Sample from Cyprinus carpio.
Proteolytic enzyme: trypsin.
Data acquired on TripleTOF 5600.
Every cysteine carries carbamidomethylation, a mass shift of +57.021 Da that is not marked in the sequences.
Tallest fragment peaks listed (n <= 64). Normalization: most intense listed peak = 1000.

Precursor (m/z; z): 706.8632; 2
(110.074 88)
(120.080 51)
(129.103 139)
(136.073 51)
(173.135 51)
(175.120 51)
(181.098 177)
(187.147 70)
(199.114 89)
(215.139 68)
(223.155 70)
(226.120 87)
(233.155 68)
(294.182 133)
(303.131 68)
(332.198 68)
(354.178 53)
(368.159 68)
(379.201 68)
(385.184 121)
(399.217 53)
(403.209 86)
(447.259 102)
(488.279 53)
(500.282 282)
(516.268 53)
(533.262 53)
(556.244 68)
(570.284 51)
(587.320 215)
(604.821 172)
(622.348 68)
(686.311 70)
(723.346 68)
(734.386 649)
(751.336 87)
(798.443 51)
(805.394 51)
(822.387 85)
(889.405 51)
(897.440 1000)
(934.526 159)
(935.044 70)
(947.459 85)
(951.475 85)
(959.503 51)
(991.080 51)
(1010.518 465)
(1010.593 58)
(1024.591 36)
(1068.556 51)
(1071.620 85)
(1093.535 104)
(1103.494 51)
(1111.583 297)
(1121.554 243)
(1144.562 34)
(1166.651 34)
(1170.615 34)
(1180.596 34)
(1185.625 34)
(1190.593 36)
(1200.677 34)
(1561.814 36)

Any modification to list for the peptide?
Negative.

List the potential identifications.
  GFPTIYFSPAGQK (secure, 99%)

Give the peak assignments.
F immonium (120.08); y1-H2O (129.10); Y immonium (136.07); internal TI (215.14); internal PAG (226.12); y3 (332.20); internal PAGQ (354.18); b4-H2O (385.18); y5 (500.28); y6-NH3 (570.28); y6 (587.32); y11++ (604.82); y7 (734.39); y8 (897.44); b9 (1010.52); y10 (1111.58)

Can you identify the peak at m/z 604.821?
The ion y11++ accounts for m/z 604.821: the last 11 residues (PTIYFSPAGQK), charge 2+.